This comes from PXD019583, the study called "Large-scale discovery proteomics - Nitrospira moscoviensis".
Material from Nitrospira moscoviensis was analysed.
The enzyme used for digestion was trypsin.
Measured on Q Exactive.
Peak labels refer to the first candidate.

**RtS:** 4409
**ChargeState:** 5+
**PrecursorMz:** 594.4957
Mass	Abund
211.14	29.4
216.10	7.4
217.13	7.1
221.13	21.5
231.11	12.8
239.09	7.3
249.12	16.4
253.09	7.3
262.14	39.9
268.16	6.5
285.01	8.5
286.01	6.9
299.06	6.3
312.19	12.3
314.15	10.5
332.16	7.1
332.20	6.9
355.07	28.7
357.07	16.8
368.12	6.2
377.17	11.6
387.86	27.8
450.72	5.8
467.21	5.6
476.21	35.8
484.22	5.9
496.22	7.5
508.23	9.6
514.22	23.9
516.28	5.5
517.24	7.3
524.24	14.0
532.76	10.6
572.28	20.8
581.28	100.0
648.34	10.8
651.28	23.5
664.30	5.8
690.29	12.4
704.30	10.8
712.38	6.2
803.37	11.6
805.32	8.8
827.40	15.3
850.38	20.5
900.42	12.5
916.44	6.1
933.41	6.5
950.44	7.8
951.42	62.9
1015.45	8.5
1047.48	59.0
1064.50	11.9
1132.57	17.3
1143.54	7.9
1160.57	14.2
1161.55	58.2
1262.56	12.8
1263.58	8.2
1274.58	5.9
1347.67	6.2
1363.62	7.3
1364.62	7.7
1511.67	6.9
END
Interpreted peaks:
int IP: 211.14
int TN: 216.10
int FT-CO: 221.13
int FT-H2O: 231.11
int FT: 249.12
int HD: 253.09
y2: 262.14
int GIP: 268.16
int PIT: 312.19
b3: 332.20
int HDD: 368.12
y3: 377.17
y10+++: 387.86
y8-H2O++: 467.21
y8++: 476.21
int RPDD: 484.22
y4-H2O: 496.22
y4: 514.22
b5-H2O: 516.28
y9-NH3++: 524.24
y9++: 532.76
y10-H2O++: 572.28
y10++: 581.28
int PITAQH: 648.34
y5: 651.28
int PFVRPD: 712.38
y7: 850.38
y8-H2O: 933.41
y8: 951.42
y9-NH3: 1047.48
y9: 1064.50
y10-H2O: 1143.54
y10: 1161.55
Likeliest peptide: AIFTTNPFVRPDDYGIPITAQHHDDK
ID confidence: highly likely, 90%
PTMs: none | Formula: C134H198N36O41 | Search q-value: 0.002 | Protein's organism: Nitrospira moscoviensis | Peptide ends: one end was not made by the enzyme | Order not shown by the fragments: A1-F3, T4-I16, A20-Q21, D25-K26